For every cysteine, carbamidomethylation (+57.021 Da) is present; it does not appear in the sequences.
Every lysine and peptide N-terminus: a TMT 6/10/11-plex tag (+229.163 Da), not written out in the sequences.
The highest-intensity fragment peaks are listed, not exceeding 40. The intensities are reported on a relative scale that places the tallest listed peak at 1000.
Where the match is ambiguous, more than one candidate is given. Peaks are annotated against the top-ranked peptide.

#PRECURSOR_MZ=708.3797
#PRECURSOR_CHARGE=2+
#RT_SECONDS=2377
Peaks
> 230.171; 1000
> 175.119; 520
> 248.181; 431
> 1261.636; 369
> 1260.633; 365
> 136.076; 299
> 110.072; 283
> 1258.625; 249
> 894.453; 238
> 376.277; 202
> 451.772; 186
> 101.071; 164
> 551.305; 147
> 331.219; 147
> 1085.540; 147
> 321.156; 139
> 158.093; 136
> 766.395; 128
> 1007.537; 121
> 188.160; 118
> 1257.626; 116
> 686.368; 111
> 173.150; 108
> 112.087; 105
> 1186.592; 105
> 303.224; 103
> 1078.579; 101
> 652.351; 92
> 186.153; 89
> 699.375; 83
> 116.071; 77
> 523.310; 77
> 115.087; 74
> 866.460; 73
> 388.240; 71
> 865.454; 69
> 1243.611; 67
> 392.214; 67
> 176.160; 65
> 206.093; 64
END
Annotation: 175.119: y1 +R, 865.454: y7, 1085.540: y9 +GY, 331.219: b1 +T, 388.240: b2 +G, 551.305: b3 +Y, 652.351: b4 +T, 766.395: b5 +N, 894.453: b6 +Q, 1007.537: b7 +L, 1078.579: b8 +A, 158.093: y1-NH3, 321.156: y2-NH3, 303.224: a1, 523.310: a3, 866.460: a6, 699.375: p-H2O²⁺, 101.071: imm(Q), 112.087: imm(R-NH3), 136.076: imm(Y), 230.171: cleaved tag
Sequences that fit:
  TGYTNQLAYR	confident, 99%
Chemical formula: C60[13C]4H99N16[15N]O19
Precursor mass error: +2.9 ppm
Bond coverage: 9 of 9
Observed mass: 1414.745 Da

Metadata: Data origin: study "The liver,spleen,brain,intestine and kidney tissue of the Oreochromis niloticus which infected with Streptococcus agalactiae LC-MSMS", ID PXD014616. Material from Oreochromis niloticus niloticus was analysed. Nile tilapia were infected with a virulent Streptococcus agalactiae strain (HN016) or its attenuated passage-derived strain (YM001), alongside uninfected controls, to study how the pathogen causes acute meningitis. Host tissues were analysed by TMT-labelled quantitative proteomics with high-pH peptide fractionation. Tissue lysis in urea/SDS, reduction, alkylation, trypsin digestion, TMT labelling, pooling, high-pH reversed-phase fractionation, then nanoLC C18 with Q Exactive MS/MS (m/z 350-1300). Conditions of this sample: fraction: 5. Digested with trypsin. Mass spectrometer: Q Exactive. Fragmentation method: HCD.